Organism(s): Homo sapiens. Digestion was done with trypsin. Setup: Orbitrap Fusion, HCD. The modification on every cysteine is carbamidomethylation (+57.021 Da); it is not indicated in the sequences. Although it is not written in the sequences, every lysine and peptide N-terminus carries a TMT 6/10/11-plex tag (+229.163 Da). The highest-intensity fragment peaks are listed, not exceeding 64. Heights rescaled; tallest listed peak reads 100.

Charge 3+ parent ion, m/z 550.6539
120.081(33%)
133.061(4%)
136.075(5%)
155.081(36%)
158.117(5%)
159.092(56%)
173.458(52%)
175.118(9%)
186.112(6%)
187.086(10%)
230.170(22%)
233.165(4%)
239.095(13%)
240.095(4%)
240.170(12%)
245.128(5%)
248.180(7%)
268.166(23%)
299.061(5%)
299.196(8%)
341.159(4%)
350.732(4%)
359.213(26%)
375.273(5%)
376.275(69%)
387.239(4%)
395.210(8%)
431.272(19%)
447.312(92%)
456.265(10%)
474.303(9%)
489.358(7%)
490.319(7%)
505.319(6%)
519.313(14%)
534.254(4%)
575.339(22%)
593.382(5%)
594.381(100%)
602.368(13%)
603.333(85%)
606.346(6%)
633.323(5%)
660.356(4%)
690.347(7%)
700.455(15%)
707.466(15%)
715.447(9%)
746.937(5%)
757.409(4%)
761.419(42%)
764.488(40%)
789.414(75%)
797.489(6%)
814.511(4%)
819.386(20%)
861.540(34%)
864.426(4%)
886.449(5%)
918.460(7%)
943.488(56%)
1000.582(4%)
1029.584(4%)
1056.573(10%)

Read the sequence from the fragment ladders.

With m/z 550.6539 and charge 3+, the precursor has a neutral mass of 1648.940 Da.

Start at 19.018 (water plus a proton) and follow the y series from the C-terminus:
y1 376.275: +357.257 = K(+229.16)
y2 447.312: +71.037 = A
y3 594.381: +147.069 = F
y4 707.466: +113.085 = L/I
y5 764.488: +57.022 = G
y6 861.540: +97.052 = P
Last y -> MH+ (whole peptide): 788.41 = an unread stretch

The b ions, taken from the N-terminus, build up from a proton (1.007):
b1 359.213: +358.206 = E with the terminal +229.16
b2 456.265: +97.052 = P
b3 603.333: +147.068 = F
b4 789.414: +186.081 = W
b6 943.488: +154.074 = a gap that fits G + P (order open)
b7 1056.573: +113.085 = L/I
Final b -> MH+ less water: 575.36 = an unread stretch

The peptide that matches is EPFWPGLFAK, with a calculated mass of 1648.938 Da. Caveat: nothing in these steps tells L from I.

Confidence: 0.99
Assignments: [(120.08, "imm. F"), (155.08, "PG internal"), (159.09, "imm. W"), (230.17, "cleaved tag"), (245.13, "PF internal"), (268.17, "PGL internal"), (341.16, "WPG internal"), (359.21, "b1"), (376.28, "y1"), (431.27, "y6^2"), (447.31, "y2"), (456.27, "b2"), (575.34, "a3"), (594.38, "y3"), (603.33, "b3"), (707.47, "y4"), (761.42, "a4"), (764.49, "y5"), (789.41, "b4"), (861.54, "y6"), (943.49, "b6"), (1056.57, "b7")]